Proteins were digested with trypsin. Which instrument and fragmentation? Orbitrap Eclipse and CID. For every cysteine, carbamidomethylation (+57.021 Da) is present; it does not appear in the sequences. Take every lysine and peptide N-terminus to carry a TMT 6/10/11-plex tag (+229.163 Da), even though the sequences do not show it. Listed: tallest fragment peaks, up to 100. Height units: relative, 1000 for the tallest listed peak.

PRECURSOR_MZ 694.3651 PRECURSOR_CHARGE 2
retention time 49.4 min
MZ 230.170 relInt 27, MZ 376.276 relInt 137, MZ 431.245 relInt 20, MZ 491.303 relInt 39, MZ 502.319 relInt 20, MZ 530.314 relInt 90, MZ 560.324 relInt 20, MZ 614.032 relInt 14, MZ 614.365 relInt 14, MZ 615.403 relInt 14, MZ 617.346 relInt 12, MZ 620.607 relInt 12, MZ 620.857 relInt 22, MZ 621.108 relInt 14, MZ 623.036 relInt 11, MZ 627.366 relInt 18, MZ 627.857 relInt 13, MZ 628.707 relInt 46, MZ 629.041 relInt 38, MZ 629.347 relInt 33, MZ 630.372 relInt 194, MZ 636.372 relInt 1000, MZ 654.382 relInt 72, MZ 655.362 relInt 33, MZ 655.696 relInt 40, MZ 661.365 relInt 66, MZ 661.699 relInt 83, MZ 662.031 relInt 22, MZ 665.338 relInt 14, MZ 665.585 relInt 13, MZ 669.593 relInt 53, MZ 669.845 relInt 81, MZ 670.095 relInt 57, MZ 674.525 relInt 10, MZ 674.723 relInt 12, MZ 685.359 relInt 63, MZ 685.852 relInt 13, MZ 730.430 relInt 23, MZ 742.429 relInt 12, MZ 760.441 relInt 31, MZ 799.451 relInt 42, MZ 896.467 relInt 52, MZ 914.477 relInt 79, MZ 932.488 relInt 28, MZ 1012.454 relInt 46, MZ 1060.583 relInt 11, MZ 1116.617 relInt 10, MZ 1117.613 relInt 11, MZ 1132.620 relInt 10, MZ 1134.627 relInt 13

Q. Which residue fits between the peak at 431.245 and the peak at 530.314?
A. Here the gap is 99.069, a match for valine (V) with its residue mass of 99.068.

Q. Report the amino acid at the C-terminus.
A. K (lysine).

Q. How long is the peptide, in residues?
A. Length: 8 residues.

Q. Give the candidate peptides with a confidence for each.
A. SNVISS(ph)DK
Confidence in the match: 90%

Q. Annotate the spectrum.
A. tag ion (230.170), y(1)+ (376.276), b(2)+ (431.245), y(2)+ (491.303), a(3)+ (502.319), b(3)+ (530.314), y(3)-H3PO4+ (560.324), precursor-H2O++ (685.359), precursor-NH3++ (685.852), b(5)+ (730.430), y(5)-H3PO4+ (760.441), b(6)-H3PO4+ (799.451), b(7)-H3PO4+ (914.477), b(7)+ (1012.454)

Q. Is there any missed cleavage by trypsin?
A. No, none.

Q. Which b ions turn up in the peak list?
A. b2, b3, b5 and b7.

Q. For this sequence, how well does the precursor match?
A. Error in ppm: -0.4 (calculated m/z 694.3654).

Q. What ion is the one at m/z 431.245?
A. The identity of the m/z 431.245 peak is b(2)+: the first 2 residues (SN), charge 1+.